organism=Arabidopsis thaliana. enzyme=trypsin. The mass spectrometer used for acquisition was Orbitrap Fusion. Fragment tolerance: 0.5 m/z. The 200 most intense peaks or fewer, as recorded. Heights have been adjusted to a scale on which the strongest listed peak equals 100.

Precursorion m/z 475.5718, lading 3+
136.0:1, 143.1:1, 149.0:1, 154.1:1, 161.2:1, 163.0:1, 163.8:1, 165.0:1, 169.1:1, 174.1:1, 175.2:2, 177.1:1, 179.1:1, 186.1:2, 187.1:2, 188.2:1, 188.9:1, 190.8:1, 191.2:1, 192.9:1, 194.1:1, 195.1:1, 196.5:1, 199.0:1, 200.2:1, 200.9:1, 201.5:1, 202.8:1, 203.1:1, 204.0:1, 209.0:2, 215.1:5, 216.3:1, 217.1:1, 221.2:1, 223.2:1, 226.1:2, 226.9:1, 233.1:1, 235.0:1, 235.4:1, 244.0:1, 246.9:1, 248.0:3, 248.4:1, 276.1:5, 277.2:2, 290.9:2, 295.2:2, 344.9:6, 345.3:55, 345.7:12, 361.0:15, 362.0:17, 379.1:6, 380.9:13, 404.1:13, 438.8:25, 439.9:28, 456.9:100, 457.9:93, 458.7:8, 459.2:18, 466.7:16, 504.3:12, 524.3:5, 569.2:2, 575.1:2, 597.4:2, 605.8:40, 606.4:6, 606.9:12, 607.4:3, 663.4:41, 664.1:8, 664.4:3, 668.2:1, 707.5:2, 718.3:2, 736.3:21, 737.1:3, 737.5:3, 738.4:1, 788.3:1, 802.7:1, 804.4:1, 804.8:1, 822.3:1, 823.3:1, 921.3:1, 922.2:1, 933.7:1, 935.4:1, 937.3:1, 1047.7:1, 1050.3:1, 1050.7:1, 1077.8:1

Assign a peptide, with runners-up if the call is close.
{"VDYDKDGKVETR": "near certain"}

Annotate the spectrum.
b2 = 215.1; y2 = 276.1; y6²⁺ = 345.3; y8²⁺ = 466.7; y4 = 504.3; y9²⁺ = 524.3; y10²⁺ = 605.8; y11²⁺ = 663.4; b6-H2O = 718.3; b6 = 736.3